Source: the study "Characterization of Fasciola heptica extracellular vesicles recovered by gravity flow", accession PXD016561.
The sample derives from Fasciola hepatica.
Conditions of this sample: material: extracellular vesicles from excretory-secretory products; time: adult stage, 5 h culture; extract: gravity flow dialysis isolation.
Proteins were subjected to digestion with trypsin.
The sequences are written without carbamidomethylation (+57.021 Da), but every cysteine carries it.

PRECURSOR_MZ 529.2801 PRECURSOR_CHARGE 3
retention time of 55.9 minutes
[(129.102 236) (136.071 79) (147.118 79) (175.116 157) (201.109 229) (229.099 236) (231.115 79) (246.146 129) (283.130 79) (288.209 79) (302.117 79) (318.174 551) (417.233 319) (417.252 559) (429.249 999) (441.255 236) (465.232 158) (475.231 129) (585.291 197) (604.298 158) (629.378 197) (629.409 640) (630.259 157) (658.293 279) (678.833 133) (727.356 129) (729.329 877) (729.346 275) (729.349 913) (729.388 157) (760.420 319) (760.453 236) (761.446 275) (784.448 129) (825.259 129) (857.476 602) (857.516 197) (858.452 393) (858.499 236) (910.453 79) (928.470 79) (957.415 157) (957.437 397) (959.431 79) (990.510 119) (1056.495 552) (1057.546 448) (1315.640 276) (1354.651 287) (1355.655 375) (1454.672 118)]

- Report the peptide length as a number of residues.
  The peptide has 15 residues.

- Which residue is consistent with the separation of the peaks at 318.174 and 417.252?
  Here the gap is 99.078, a match for valine (V) with its residue mass of 99.068.

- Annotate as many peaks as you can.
  318.174 y3, 417.252 y4, 629.409 y6, 760.453 y7, 857.476 y8, 429.249 y8++, 658.293 b6, 729.346 b7, 957.437 b9, 1056.495 b10, 585.291 b11++, 129.102 y1-H2O, 441.255 internal-PMVL

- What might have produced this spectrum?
  VKDADEAPMVLVGNK
ID confidence: almost certain
Also possible: none

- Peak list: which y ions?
  y3, y4, y6, y7 and y8.

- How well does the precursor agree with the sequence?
  The theoretical m/z is 529.2800, which gives an error of +0.2 ppm.

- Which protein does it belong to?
  small monomeric GTPase (D915_001317, A0A4E0RJF7), residues 116 to 130.

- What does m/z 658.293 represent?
  The ion observed at m/z 658.293 is b6. It represents the first 6 residues (VKDADE), charge 1+.